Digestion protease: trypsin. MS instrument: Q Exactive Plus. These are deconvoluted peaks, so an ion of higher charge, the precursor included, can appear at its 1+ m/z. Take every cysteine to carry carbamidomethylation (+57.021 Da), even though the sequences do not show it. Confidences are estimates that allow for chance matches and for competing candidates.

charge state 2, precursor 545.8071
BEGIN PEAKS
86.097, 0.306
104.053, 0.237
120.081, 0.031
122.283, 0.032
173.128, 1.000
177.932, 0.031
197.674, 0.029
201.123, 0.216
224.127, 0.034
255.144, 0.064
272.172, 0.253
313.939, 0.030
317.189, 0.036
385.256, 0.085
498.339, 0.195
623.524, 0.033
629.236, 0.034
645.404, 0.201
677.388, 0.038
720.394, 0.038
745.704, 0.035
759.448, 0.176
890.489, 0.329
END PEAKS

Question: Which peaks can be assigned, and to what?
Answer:
- 272.172: y2 +PR
- 385.256: y3 +L
- 498.339: y4 +L
- 645.404: y5 +F
- 759.448: y6 +N
- 890.489: y7 +M
- 201.123: b2 +SI
- 255.144: y2-17
- 173.128: a2
- 86.097: Imm-L/I
- 104.053: Imm-M
- 120.081: Imm-F

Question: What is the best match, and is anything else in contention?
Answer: {"SIMNFLLPR": "99%"}

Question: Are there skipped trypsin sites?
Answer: The peptide contains none.

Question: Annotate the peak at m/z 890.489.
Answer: The peak at m/z 890.489 belongs to y7, i.e. the last 7 residues (MNFLLPR), charge 1+.

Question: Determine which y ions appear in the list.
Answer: y2, y3, y4, y5, y6 and y7.

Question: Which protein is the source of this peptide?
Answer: Phosphoenolpyruvate carboxykinase (ATP) (pckA, A0A060HP76), residues 198 to 206.